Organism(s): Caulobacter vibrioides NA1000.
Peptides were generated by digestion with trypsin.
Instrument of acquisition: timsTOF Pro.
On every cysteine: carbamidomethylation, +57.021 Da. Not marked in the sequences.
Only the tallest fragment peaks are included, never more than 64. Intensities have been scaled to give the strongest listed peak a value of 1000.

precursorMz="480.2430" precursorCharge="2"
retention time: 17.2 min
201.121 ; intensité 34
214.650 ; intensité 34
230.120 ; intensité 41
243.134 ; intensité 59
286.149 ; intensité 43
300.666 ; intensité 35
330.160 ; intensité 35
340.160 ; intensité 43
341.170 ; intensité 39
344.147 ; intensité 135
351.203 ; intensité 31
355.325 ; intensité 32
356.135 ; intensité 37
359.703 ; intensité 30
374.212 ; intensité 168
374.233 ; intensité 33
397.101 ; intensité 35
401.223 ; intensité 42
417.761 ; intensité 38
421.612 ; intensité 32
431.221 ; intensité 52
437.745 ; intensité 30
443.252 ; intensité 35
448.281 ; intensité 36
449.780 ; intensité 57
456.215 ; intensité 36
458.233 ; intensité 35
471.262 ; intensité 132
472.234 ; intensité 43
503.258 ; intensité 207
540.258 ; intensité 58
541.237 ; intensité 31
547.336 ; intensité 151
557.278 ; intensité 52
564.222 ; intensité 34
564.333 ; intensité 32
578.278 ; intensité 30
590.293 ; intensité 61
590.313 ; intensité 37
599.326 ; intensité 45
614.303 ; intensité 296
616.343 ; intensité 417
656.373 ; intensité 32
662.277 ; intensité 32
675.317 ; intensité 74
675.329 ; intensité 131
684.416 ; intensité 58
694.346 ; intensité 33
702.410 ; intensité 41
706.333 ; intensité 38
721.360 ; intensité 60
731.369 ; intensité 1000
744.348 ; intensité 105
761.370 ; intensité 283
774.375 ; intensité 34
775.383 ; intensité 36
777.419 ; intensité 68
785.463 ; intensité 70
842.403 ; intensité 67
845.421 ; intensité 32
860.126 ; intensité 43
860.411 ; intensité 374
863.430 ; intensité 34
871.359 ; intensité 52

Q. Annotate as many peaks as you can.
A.
ion	m/z
y3	374.21
y4	503.26
y5	616.34
y6	731.37
y7	860.41
b3	344.15
y2-NH3	286.15
y7-H2O	842.40
a2	201.12
internal-LE	243.13

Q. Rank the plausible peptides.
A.
#1 VEDLEAQR, 0.99

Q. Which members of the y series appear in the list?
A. y3, y4, y5, y6 and y7.